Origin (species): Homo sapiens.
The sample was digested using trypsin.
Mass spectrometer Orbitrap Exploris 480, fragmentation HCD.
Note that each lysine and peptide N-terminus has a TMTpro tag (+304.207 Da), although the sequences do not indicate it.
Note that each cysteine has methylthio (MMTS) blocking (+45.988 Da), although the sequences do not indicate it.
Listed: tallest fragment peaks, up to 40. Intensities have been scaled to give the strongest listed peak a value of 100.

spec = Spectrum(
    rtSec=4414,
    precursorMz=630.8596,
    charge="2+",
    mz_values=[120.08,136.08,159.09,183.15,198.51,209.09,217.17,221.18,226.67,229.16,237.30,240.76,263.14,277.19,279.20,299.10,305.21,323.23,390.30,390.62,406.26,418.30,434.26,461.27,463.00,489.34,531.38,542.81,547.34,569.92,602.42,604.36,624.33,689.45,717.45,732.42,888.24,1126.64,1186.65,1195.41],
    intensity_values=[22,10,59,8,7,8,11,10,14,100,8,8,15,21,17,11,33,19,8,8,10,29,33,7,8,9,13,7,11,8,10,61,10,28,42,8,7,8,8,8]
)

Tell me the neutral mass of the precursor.
Neutral mass: 1259.705 Da; formula: (m/z − 1.00728) × 2.

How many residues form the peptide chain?
The peptide has 8 residues.

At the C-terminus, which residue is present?
L/I, leucine or isoleucine.

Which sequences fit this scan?
ELGIWEPL
Confidence: good
Competing matches: none

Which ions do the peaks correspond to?
y2 +PL = 229.16, b1 +E = 434.26, b2 +L = 547.34, b3 +G = 604.36, b4 +I = 717.45, a1 = 406.26, a4 = 689.45, immonium W = 159.09, tag ion = 305.21